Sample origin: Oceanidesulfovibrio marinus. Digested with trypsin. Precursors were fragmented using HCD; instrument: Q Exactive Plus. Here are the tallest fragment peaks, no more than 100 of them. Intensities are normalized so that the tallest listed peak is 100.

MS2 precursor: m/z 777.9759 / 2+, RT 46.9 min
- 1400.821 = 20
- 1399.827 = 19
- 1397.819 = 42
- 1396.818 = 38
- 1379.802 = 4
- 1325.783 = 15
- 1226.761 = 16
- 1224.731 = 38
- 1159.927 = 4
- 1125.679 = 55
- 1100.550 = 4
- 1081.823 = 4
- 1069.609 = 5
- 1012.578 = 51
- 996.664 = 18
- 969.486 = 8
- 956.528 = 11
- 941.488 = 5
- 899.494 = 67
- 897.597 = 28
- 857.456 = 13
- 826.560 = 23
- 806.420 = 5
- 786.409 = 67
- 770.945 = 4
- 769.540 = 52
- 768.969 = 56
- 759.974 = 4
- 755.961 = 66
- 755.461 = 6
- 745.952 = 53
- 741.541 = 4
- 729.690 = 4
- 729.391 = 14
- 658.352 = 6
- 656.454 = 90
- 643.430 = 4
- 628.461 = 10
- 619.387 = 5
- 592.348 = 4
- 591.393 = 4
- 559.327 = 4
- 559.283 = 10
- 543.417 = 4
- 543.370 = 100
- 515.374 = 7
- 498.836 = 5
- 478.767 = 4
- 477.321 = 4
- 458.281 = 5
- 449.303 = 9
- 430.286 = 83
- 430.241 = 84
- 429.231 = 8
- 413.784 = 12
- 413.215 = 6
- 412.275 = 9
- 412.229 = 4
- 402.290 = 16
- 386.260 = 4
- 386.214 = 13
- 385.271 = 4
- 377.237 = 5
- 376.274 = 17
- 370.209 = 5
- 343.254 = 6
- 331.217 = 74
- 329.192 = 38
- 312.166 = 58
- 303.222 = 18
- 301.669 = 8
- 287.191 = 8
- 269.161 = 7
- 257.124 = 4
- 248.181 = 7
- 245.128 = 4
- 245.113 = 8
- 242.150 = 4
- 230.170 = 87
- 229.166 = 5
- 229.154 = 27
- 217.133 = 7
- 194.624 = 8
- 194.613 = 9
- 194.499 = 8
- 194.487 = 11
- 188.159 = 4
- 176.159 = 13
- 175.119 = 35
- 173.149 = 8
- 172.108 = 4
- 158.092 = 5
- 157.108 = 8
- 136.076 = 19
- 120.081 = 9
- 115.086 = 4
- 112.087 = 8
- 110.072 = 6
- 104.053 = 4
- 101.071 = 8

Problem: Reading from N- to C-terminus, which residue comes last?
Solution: Arginine (R)

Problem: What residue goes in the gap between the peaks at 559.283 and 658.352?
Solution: A gap of 99.069 fits valine (V), residue mass 99.068.

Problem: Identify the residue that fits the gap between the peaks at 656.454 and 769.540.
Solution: A residue mass of 113.084, that of leucine or isoleucine (L/I), matches the observed gap of 113.086.

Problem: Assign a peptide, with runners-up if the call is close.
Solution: [TMT6plex]-TVLILGAVETPGR
How sure: high, 99%

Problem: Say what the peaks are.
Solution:
ion	m/z
R-NH3 immonium	112.087
y1-H2O	157.108
y1-NH3	158.092
y1	175.119
cleaved tag	230.170
int(LGA)	242.150
a1	303.222
y3-NH3	312.166
y3	329.192
b1	331.217
a2	402.290
y4-H2O	412.229
b2-H2O	412.275
y4-NH3	413.215
y4	430.241
b2	430.286
a3	515.374
b3	543.370
y5	559.283
a4	628.461
b4	656.454
y6	658.352
y7	729.391
a5	741.541
prec-H2O++	768.969
b5	769.540
y8	786.409
b6	826.560
b7	897.597
y9	899.494
b8	996.664
y10	1012.578
y12	1224.731
b10	1226.761

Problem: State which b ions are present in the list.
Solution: b1, b2, b3, b4, b5, b6, b7, b8 and b10.

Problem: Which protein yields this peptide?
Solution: Polysaccharide export outer membrane protein (E8L03_20180, A0ABX6NK97), residues 184 to 196.

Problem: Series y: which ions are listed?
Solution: y1, y3, y4, y5, y6, y7, y8, y9, y10 and y12.

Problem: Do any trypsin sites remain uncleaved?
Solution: Zero missed sites.